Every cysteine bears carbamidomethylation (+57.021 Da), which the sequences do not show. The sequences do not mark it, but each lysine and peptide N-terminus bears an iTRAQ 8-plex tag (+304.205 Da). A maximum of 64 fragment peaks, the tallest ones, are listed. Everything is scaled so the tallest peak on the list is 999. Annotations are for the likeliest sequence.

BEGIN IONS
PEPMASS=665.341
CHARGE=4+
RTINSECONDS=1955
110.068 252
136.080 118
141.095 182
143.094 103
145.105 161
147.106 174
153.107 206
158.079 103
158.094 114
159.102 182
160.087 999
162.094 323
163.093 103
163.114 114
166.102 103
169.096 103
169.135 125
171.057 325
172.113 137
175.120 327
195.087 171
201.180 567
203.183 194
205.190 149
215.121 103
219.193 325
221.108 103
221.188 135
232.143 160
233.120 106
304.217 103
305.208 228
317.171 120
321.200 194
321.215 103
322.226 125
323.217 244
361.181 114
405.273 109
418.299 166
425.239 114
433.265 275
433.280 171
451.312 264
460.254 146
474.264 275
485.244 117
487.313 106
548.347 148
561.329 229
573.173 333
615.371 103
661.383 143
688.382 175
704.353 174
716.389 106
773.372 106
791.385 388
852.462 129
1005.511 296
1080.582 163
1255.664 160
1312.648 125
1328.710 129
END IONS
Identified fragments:
175.120,y1 +R
232.143,y2 +G
361.181,y3 +E
474.264,y4 +L
704.353,y6 +TE
791.385,y7 +S
1005.511,y9 +TI
1255.664,y11 +HL
433.265,b1 +Q
561.329,b2 +Q
852.462,b5 +FSG
1080.582,b7 +ID
158.094,y1-NH3
773.372,y7-H2O
405.273,a1
110.068,Imm-H
Peptide matches: {"QQFSGIDEHGHLTISTELEGR": "very strong, 99%"}
Modified residues: only the fixed ones
Monoisotopic mass: 2657.3352 Da
Share of listed intensity explained: 27%
Cleavages seen: 12 of 20
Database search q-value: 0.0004
Species: Mus musculus
Residues whose order the peaks leave open: F3-G5, I6-D7, E8-G10, H11-L12, T13-I14, T16-E17

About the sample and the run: Sampled organism(s): Mus musculus. Recorded for this sample: material: cultured fibroblast cells; time: 24 h treatment; medium: DMEM with 10% fetal bovine serum; mixed in run: normal NIH-3T3 and Ras-transformed NIH-3T3 cells treated with vehicle (DMSO), geldanamycin, PU-H71 or pochoxime A. Enzyme used for proteolysis: trypsin. Recorded on TripleTOF 5600.